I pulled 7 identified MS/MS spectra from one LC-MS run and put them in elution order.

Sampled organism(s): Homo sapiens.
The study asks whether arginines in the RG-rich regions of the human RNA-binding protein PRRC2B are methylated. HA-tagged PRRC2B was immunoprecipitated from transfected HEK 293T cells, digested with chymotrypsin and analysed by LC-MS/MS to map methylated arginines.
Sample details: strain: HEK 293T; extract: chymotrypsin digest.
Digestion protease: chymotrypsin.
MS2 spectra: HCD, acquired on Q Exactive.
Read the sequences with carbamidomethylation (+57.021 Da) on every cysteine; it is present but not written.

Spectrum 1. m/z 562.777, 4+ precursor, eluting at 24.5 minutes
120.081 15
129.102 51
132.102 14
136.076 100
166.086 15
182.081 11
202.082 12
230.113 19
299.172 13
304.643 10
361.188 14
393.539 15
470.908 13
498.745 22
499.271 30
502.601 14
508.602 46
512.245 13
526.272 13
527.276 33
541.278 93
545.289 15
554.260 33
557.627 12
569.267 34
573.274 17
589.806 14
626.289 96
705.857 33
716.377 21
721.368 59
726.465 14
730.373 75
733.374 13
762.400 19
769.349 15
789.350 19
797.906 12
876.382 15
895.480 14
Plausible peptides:
#1 GNSRSAPPTRGPPPSYGGSSRY (confidence 90%)
Modified residues: none
Calculated monoisotopic mass: 2247.0781 Da
Matched intensity: 54%
Bonds covered: 9 of 21
Protein's organism: Homo sapiens
Observed mass: 2247.079 Da
Fragment matches:
  182.08 y1
  512.25 y4
  569.27 y5
  626.29 y6
  789.35 y7
  876.38 y8
  573.27 b6
  541.28 b11^2
  361.19 b11^3
  589.81 b12^2
  393.54 b12^3
  730.37 b15^2
  304.64 y6-H2O^2
  721.37 b15-H2O^2
  202.08 int(NS)
  136.08 Imm-Y

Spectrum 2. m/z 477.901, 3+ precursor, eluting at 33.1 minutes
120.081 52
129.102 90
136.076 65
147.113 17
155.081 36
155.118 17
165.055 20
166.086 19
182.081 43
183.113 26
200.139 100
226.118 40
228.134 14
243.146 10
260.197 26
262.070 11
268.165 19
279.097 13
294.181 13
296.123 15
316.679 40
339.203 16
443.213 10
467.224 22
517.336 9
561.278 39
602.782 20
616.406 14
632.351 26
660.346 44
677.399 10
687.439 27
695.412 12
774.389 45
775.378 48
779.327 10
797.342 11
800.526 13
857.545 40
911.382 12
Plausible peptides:
#1 NLGDVSHDSVNKF (confidence 90%)
Modified residues: none
Calculated monoisotopic mass: 1430.6790 Da
Matched intensity: 22%
Bonds covered: 4 of 12
Protein's organism: Homo sapiens
Observed mass: 1430.681 Da
Fragment matches:
  166.09 y1
  294.18 y2
  467.22 y8^2
  602.78 y11^2
  228.13 b2
  200.14 a2
  120.08 Imm-F

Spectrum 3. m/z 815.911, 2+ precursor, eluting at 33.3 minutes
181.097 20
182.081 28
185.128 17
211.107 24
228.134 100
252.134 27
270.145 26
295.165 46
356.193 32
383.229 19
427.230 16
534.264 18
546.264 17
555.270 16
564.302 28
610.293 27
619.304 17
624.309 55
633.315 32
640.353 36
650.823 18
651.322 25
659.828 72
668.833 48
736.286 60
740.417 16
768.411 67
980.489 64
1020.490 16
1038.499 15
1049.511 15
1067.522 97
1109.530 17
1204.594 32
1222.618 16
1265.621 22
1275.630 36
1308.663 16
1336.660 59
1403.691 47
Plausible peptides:
#1 VQQAGRQPDSPTALY (confidence 99%)
Modified residues: none
Calculated monoisotopic mass: 1629.8111 Da
Matched intensity: 81%
Bonds covered: 10 of 14
Protein's organism: Homo sapiens
Observed mass: 1629.807 Da
Fragment matches:
  182.08 y1
  295.17 y2
  564.30 y5
  1204.59 y11
  1275.63 y12
  1403.69 y13
  228.13 b2
  356.19 b3
  427.23 b4
  640.35 b6
  768.41 b7
  980.49 b9
  1067.52 b10
  534.26 b10^2
  1265.62 b12
  633.32 b12^2
  1336.66 b13
  668.83 b13^2
  211.11 b2-NH3
  1049.51 b10-H2O
  624.31 b12-H2O^2
  659.83 b13-H2O^2
  740.42 a7
  1308.66 a13
  185.13 int(AL)
  252.13 int(PTA-H2O)
  270.15 int(PTA)
  383.23 int(PTAL)

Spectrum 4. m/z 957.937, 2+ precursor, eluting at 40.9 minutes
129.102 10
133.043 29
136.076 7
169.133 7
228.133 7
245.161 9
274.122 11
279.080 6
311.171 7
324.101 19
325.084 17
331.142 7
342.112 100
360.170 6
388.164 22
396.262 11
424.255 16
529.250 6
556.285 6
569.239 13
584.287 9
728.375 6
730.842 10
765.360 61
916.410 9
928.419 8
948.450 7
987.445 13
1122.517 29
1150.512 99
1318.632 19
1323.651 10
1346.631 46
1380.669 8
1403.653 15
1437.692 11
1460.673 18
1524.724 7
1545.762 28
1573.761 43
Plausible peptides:
#1 SDTSSGGPARAYPVGGLCY (confidence 99%)
Modified residues: only the fixed ones
Calculated monoisotopic mass: 1913.8578 Da
Matched intensity: 88%
Bonds covered: 11 of 18
Protein's organism: Homo sapiens
Observed mass: 1913.859 Da
Fragment matches:
  342.11 y2
  569.24 y5
  765.36 y7
  928.42 y8
  1323.65 y12
  1380.67 y13
  1437.69 y14
  1524.72 y15
  916.41 b10
  987.45 b11
  1150.51 b12
  1346.63 b14
  1403.65 b15
  1460.67 b16
  730.84 b16^2
  1573.76 b17
  324.10 y2-H2O
  1122.52 a12
  1318.63 a14
  1545.76 a17
  228.13 int(GGL)
  274.12 int(LC)
  311.17 int(PVGG)
  331.14 int(GLC)
  388.16 int(GGLC)
  424.26 int(PVGGL)
  584.29 int(PVGGLC)
  133.04 Imm-C(cam)
  136.08 Imm-Y

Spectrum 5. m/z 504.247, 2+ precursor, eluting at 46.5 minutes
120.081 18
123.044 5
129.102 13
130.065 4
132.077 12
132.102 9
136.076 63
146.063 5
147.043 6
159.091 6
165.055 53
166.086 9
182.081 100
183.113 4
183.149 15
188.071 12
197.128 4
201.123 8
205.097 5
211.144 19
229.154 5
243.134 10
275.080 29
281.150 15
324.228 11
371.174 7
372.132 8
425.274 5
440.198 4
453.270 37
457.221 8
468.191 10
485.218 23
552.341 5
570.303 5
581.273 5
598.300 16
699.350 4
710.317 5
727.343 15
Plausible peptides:
#1 NCPIIEVY (confidence 99%)
Modified residues: only the fixed ones
Calculated monoisotopic mass: 1006.4794 Da
Matched intensity: 69%
Bonds covered: 6 of 7
Protein's organism: Homo sapiens
Observed mass: 1006.479 Da
Fragment matches:
  182.08 y1
  281.15 y2
  275.08 b2
  372.13 b3
  485.22 b4
  598.30 b5
  727.34 b6
  468.19 b4-NH3
  581.27 b5-NH3
  710.32 b6-NH3
  457.22 a4
  570.30 a5
  699.35 a6
  183.15 int(PI-CO)
  211.14 int(PI)
  243.13 int(IE)
  324.23 int(PII)
  371.17 int(CPI)
  453.27 int(PIIE)
  552.34 int(PIIEV)
  136.08 Imm-Y

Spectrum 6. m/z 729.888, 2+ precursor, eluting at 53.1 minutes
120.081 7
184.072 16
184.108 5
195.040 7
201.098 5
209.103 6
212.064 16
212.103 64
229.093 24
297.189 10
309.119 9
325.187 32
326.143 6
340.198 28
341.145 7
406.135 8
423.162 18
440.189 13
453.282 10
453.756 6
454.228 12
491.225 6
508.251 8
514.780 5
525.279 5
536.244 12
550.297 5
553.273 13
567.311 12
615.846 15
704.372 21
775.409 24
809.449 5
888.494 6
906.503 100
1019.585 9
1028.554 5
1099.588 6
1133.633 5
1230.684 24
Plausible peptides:
#1 NNPNIPNEIIHAL (confidence 99%)
Modified residues: none
Calculated monoisotopic mass: 1457.7627 Da
Matched intensity: 82%
Bonds covered: 7 of 12
Protein's organism: Homo sapiens
Observed mass: 1457.761 Da
Fragment matches:
  340.20 y3
  453.28 y4
  809.45 y7
  906.50 y8
  453.76 y8^2
  1019.59 y9
  1133.63 y10
  1230.68 y11
  615.85 y11^2
  229.09 b2
  326.14 b3
  440.19 b4
  553.27 b5
  888.49 y8-H2O
  212.06 b2-NH3
  309.12 b3-NH3
  423.16 b4-NH3
  536.24 b5-NH3
  201.10 a2
  525.28 a5
  184.11 int(NP-CO)
  209.10 int(HA)
  212.10 int(NP)
  325.19 int(PNI)
  341.15 int(PNE)
  454.23 int(IPNE)
  567.31 int(PNEII)
  704.37 int(PNEIIH)

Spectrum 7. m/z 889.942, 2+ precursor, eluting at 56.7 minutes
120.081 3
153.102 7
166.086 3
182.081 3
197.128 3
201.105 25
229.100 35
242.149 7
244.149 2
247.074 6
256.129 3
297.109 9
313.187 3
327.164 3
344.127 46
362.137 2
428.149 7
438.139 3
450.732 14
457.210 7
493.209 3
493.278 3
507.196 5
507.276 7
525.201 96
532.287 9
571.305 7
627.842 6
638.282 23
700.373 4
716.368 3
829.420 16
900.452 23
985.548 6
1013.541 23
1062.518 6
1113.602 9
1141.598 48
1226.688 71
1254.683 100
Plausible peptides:
#1 FLRDPAEALQLPMDY (confidence 99%)
Modified residues: none
Calculated monoisotopic mass: 1777.8709 Da
Matched intensity: 94%
Bonds covered: 10 of 14
Protein's organism: Homo sapiens
Observed mass: 1777.869 Da
Fragment matches:
  182.08 y1
  297.11 y2
  428.15 y3
  525.20 y4
  638.28 y5
  532.29 b4
  700.37 b6
  829.42 b7
  900.45 b8
  450.73 b8^2
  1013.54 b9
  507.28 b9^2
  1141.60 b10
  571.31 b10^2
  1254.68 b11
  627.84 b11^2
  507.20 y4-H2O
  985.55 a9
  1113.60 a10
  1226.69 a11
  201.11 int(PM-CO)
  229.10 int(PM)
  242.15 int(LQ)
  247.07 int(MD)
  313.19 int(ALQ)
  344.13 int(PMD)
  457.21 int(LPMD)
  120.08 Imm-F